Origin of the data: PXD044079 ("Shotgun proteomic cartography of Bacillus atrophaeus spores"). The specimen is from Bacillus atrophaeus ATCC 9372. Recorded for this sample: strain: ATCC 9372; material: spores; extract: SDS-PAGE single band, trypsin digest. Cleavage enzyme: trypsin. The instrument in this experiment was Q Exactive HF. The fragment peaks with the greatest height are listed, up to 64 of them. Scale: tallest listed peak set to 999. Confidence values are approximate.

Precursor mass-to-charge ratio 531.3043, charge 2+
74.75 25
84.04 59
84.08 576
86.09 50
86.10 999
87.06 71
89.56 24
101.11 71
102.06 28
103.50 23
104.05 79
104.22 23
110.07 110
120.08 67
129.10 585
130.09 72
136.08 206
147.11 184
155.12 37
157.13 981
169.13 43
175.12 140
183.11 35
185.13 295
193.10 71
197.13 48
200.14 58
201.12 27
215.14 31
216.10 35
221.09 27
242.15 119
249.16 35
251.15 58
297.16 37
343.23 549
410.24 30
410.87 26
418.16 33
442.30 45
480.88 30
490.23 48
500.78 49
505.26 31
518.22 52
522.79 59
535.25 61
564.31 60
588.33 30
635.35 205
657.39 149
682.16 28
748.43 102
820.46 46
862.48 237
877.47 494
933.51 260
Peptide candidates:
  ALGYTNVPVK [99%]
Monoisotopic mass: 1060.5917 Da | Mass error: +2.2 ppm | Intensity explained: 72% | Cleavages seen: 6 of 9 | Protein match: Large ribosomal subunit protein bL9 (rplI, A0ABM5M3A5) | Residues the ladder does not order: A1-L2, T5-N6, P8-V9
Explained peaks:
74.75 25 unknown
84.04 59 unknown
84.08 576 Imm-K-NH3
86.09 50 unknown
86.10 999 Imm-L/I
87.06 71 Imm-N
89.56 24 unknown
101.11 71 Imm-K
102.06 28 unknown
103.50 23 unknown
104.05 79 unknown
104.22 23 unknown
110.07 110 unknown
120.08 67 unknown
129.10 585 y1-H2O
130.09 72 y1-NH3
136.08 206 Imm-Y
147.11 184 y1
155.12 37 unknown
157.13 981 a2
169.13 43 VP-CO internal
175.12 140 unknown
183.11 35 unknown
185.13 295 b2
193.10 71 GY-CO internal
197.13 48 VP internal
200.14 58 unknown
201.12 27 unknown
215.14 31 unknown
216.10 35 TN internal
221.09 27 GY internal
242.15 119 b3
249.16 35 unknown
251.15 58 unknown
297.16 37 unknown
343.23 549 y3
410.24 30 NVPV internal
410.87 26 unknown
418.16 33 unknown
442.30 45 y4
480.88 30 unknown
490.23 48 unknown
500.78 49 unknown
505.26 31 unknown
518.22 52 unknown
522.79 59 precursor-NH3++
535.25 61 unknown
564.31 60 unknown
588.33 30 unknown
635.35 205 unknown
657.39 149 y6
682.16 28 unknown
748.43 102 unknown
820.46 46 y7
862.48 237 unknown
877.47 494 y8
933.51 260 unknown